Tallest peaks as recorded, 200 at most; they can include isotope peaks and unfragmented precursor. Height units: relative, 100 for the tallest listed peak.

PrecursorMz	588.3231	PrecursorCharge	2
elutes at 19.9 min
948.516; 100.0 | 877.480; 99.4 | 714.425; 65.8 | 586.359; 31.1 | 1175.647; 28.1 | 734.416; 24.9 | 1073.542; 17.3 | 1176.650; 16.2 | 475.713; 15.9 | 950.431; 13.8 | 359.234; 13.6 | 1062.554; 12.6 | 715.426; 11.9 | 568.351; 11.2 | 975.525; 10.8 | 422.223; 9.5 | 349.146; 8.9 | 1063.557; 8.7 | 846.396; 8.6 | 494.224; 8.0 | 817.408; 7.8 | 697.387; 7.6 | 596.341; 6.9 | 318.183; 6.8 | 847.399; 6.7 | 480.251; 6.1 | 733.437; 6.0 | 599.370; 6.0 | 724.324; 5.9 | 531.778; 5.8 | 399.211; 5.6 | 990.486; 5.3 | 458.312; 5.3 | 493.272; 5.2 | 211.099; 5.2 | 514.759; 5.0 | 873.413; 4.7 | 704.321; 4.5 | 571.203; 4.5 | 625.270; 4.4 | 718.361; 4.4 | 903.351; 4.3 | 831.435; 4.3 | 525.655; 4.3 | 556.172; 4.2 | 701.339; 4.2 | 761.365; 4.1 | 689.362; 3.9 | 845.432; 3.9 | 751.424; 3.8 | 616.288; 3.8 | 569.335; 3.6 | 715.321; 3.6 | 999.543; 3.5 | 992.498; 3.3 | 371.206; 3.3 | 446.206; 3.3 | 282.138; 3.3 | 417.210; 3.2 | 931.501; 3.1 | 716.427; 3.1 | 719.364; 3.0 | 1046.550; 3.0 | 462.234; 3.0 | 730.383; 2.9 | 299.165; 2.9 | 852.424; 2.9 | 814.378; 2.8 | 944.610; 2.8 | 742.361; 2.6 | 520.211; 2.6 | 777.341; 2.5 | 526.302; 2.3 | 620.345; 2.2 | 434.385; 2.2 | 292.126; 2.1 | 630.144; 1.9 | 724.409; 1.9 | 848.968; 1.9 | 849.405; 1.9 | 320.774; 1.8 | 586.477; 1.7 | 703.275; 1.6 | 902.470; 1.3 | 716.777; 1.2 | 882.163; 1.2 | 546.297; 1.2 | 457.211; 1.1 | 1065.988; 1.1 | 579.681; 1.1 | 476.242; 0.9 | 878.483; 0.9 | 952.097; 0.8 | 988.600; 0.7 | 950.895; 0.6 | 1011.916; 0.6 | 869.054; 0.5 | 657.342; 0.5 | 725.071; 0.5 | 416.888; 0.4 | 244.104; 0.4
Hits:
1) LNAYQQVIAR, high, 99%
Modified residues: none
Elemental formula: C52H86N16O15
Theoretical neutral mass: 1174.6459 Da
Error: -12.1 ppm
From protein: glutamine--fructose-6-phosphate transaminase (isomerizing) (PDIGIT_LOCUS15211, A0A9W4UTY2)
Protein's organism: Periconia digitata
Termini: one end was not made by the enzyme
Order not shown by the fragments: I8-R10
What each peak is: [(948.516, "y8"), (877.480, "y7"), (714.425, "y6"), (586.359, "y5"), (1175.647, "parent"), (1176.650, "parent M+1"), (359.234, "y3"), (1062.554, "y9"), (715.426, "y6 M+1"), (349.146, "internal NAY"), (1063.557, "y9 M+1"), (817.408, "b7"), (697.387, "y6-NH3"), (531.778, "y9^2"), (458.312, "y4"), (718.361, "b6"), (701.339, "b6-NH3"), (569.335, "y5-NH3"), (282.138, "b3-NH3"), (931.501, "y8-NH3"), (716.427, "y6 M+2"), (719.364, "b6 M+1"), (462.234, "b4"), (299.165, "b3"), (292.126, "internal YQ"), (878.483, "y7 M+1")]

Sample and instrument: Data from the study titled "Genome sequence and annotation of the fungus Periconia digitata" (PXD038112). The sample was taken from Periconia digitata. Proteomic data were generated to support genome annotation of the fungus Periconia digitata, grown in several liquid media. Mycelium proteins were extracted sequentially with different buffers and analysed by LC-MS/MS. Conditions of this sample: strain: Y3 (CNCM I-4278); material: mycelium. Enzyme used for proteolysis: trypsin. Instrument of acquisition: timsTOF Pro.